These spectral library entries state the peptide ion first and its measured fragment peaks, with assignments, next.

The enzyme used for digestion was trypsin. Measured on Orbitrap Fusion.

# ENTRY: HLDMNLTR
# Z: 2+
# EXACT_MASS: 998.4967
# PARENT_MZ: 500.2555
m/z, Abundance, Annotation
110.071, 857, imm(H)
115.086, 102, 
120.080, 79, 
129.102, 142, 
136.075, 91, 
138.066, 61, 
143.117, 164, 
147.112, 50, 
171.112, 72, 
173.128, 60, 
173.452, 132, 
175.118, 181, y(1)
183.149, 56, 
223.155, 605, a(2)
251.150, 583, b(2)
348.165, 63, b(3)-H2O
366.176, 65, b(3)
401.214, 120, 
446.235, 227, 
491.251, 112, precursor-H2O++
503.290, 56, y(4)
511.293, 101, 
530.264, 70, 
560.828, 87, 
580.259, 153, 
580.593, 124, 
580.929, 65, 
591.282, 118, 
619.965, 114, 
620.300, 59, 
634.333, 295, y(5)
643.647, 55, 
658.325, 74, 
704.363, 51, 
749.359, 1000, y(6)
757.419, 69, 
801.420, 146, 
828.320, 67, 
862.442, 540, y(7)
920.405, 61, 
Confidence: almost certain, 99%

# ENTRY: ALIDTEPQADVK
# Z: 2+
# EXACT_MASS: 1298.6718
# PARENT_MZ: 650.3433
m/z, Abundance, Annotation
129.102, 116, y(1)-H2O
136.075, 42, 
147.113, 85, y(1)
157.133, 610, a(2)
173.450, 58, 
185.128, 538, b(2)
199.180, 51, 
201.123, 65, internal ID-CO
226.118, 47, internal PQ
229.118, 134, internal ID
246.181, 122, y(2)
253.191, 56, 
298.212, 80, b(3)
312.155, 43, internal IDT-H2O
330.166, 62, internal IDT
361.209, 65, y(3)
412.183, 160, internal PQAD
413.240, 55, b(4)
432.246, 76, y(4)
441.198, 47, 
459.210, 39, internal IDTE
511.251, 70, internal PQADV
512.238, 50, 
530.249, 51, 
549.278, 123, y(10)-H2O++
565.650, 94, 
616.652, 49, 
616.988, 45, 
625.318, 48, b(6)-H2O
657.357, 1000, y(6)
689.874, 49, 
690.369, 95, 
768.388, 71, y(7)-H2O
783.408, 55, 
786.400, 188, y(7)
875.947, 48, 
887.445, 449, y(8)
984.462, 106, y(9)-H2O
1002.471, 883, y(9)
1115.554, 358, y(10)
Confidence: almost certain, 99%

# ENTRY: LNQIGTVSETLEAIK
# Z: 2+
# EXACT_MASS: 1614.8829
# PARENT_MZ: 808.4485
m/z, Abundance, Annotation
147.112, 47, y(1)
173.425, 38, 
214.154, 57, internal QI-CO
228.134, 140, b(2)
242.149, 77, internal QI
243.108, 90, internal NQ
258.108, 61, 
315.130, 79, 
331.233, 51, y(3)
339.166, 71, b(3)-NH3
356.192, 512, b(3)
371.192, 48, 
386.166, 47, 
407.228, 55, 
424.254, 57, 
441.282, 40, a(4)
460.275, 52, y(4)
469.276, 66, b(4)
499.251, 173, 
502.761, 45, 
584.338, 39, 
612.334, 80, 
674.406, 54, y(6)
685.880, 93, y(13)-H2O++
751.372, 72, 
755.927, 207, 
799.422, 39, 
803.447, 49, y(7)
856.484, 55, 
890.481, 319, y(8)
907.460, 48, 
989.549, 144, y(9)
1004.514, 1000, 
1090.594, 125, y(10)
1117.596, 105, 
1129.607, 72, y(11)-H2O
1147.617, 736, y(11)
1219.579, 40, 
1245.653, 43, 
1260.702, 195, y(12)
Confidence: almost certain, 99%

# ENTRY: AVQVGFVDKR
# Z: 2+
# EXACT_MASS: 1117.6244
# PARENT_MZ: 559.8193
m/z, Abundance, Annotation
120.081, 939, imm(F)
129.102, 375, 
136.075, 100, 
143.118, 477, a(2)
147.113, 122, 
171.113, 369, b(2)
173.451, 304, 
175.119, 214, y(1)
200.139, 95, internal VQ-CO
228.134, 185, internal VQ
272.172, 143, 
275.208, 105, 
290.048, 186, 
299.172, 943, b(3)
303.214, 960, y(2)
307.076, 125, 
398.241, 146, b(4)
418.241, 271, y(3)
453.709, 117, 
465.763, 332, y(8)-H2O++
466.258, 637, y(8)-NH3++
474.767, 269, y(8)++
509.595, 257, 
509.930, 102, 
517.312, 144, y(4)
527.788, 289, 
592.818, 97, 
593.314, 167, 
664.378, 157, y(5)
686.876, 379, 
706.393, 95, 
712.875, 170, 
721.399, 1000, y(6)
757.865, 304, 
766.377, 623, 
819.482, 134, 
820.469, 530, y(7)
875.444, 97, 
931.507, 150, y(8)-NH3
948.526, 281, y(8)
Confidence: almost certain, 99%